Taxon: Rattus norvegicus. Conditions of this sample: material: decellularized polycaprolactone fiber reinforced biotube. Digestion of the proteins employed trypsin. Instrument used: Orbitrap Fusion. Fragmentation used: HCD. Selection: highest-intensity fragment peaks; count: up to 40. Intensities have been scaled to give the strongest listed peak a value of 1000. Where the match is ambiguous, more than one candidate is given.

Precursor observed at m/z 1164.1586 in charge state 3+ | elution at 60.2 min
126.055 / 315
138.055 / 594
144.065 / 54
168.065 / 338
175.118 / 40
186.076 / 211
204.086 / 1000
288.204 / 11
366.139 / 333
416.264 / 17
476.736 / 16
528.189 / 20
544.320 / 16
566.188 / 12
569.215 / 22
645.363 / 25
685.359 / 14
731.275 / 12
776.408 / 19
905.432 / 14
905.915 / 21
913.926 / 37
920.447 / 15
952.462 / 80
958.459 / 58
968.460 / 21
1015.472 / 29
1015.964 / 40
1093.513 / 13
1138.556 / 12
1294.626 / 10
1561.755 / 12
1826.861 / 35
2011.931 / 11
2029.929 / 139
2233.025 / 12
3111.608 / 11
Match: GTFTDC(+57.02)ALAN(+1663.61)MTQQIR
Assignment confidence: 0.90
Mods: carbamidomethylation on C6 and an N-glycan of composition HexNAc5Hex4 on N10
Theoretical neutral mass: 3489.4533 Da
Matched intensity: 81%
Backbone bonds with an ion: 6 of 15
Precursor neutral mass: 3489.454 Da
Annotation:
mz,ion
204.09,ox HexNAc
138.06,ox HexNAc fragment
168.07,ox HexNAc-2H2O
366.14,ox HexHexNAc
186.08,ox HexNAc-H2O
2029.93,Y1
144.07,ox HexNAc fragment
175.12,y1
913.93,Y0(2+)
1826.86,Y0
1015.47,Y1(2+)
645.36,y5
528.19,ox Hex2HexNAc
776.41,y6
416.26,y3
544.32,y4
2233.03,Y2
288.20,y2